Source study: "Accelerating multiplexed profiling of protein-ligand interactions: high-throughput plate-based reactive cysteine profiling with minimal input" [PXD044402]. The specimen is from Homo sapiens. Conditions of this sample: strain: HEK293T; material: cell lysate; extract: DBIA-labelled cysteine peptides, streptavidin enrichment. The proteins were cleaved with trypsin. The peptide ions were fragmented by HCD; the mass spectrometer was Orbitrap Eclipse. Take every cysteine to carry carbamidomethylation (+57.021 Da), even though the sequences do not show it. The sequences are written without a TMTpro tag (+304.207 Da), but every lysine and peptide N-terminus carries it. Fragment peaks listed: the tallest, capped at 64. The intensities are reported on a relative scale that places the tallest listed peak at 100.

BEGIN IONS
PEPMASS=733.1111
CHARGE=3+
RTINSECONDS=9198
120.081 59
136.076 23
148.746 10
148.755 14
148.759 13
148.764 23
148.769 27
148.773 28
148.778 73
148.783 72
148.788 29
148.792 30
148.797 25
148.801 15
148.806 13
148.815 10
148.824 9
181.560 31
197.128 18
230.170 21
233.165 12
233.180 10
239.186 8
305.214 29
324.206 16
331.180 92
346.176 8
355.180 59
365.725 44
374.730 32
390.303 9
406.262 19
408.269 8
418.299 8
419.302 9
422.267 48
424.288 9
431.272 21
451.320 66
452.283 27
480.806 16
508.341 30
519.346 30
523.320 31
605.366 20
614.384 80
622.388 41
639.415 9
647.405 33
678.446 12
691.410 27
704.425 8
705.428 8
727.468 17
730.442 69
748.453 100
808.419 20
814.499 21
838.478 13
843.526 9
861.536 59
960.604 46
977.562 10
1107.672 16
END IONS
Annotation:
451.320  y1+ +K
614.384  y2+ +Y
727.468  y3+ +L
814.499  y4+ +S
977.562  y5+ +Y
406.262  b1+ +T
519.346  b2+ +I
647.405  b3+ +Q
748.453  b4+ +T
861.536  b5+ +I
960.604  b6+ +V
1107.672  b7+ +F
730.442  b4-H2O+
843.526  b5-H2O+
120.081  immonium F
136.076  immonium Y
305.214  whole tag
Sequences that fit:
- TIQTIVFLYSLYK (prob. 0.99)
PTMs: only the fixed ones; Formula: C94[13C]14H171N17[15N]4O26; Monoisotopic mass: 2196.3055 Da; Precursor mass error: +2.7 ppm; Matched intensity: 38%; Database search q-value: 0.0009; Measured neutral mass: 2196.311 Da; Residues whose order the peaks leave open: none